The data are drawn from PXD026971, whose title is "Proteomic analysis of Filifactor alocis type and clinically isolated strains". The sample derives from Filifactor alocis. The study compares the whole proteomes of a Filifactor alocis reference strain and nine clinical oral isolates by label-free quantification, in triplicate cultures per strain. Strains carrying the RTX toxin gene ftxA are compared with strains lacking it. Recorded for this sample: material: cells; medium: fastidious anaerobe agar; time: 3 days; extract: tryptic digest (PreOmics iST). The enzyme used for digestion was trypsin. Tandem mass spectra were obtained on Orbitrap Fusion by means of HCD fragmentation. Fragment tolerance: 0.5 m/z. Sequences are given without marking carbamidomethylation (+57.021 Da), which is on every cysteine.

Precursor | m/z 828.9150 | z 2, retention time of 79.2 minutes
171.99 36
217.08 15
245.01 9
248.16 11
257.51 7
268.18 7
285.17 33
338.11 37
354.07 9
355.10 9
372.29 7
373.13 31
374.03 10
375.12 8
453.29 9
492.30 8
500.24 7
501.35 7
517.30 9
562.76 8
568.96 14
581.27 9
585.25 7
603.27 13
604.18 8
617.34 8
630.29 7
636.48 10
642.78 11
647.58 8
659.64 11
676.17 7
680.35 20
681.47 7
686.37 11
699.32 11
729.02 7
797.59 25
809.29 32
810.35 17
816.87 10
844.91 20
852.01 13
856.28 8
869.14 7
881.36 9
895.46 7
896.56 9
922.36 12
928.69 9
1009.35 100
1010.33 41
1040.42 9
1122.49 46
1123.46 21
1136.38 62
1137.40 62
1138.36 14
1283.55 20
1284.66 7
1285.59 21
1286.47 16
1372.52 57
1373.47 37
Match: NGISYISIENIDYR
Confidence: 0.99
Also possible: none found
PTMs: none
Matched intensity: 50%
Cleavages seen: 9 of 13
Protein match: Copper amine oxidase-like N-terminal domain-containing protein (HMPREF0389_01643, D6GU53)
Residues: 432-445
Precursor neutral mass: 1655.815 Da
Residues the ladder does not order: N1-G2, N10-D12, Y13-R14
Explained peaks:
- y(8), 1009.35
- y(11), 1372.52
- y(9), 1122.49
- y(8) isotope, 1010.33
- y(2), 338.11
- y(11) isotope, 1373.47
- b(2), 171.99
- b(3), 285.17
- y(6), 809.29
- y(9) isotope, 1123.46
- y(10), 1285.59
- y(5), 680.35
- y(6) isotope, 810.35
- y(10) isotope, 1286.47
- y(7), 922.36
- b(5)-H2O, 517.30
- b(4)-H2O, 354.07
- b(3)-NH3, 268.18
- b(4), 372.29
- y(5) isotope, 681.47
- b(6)-H2O, 630.29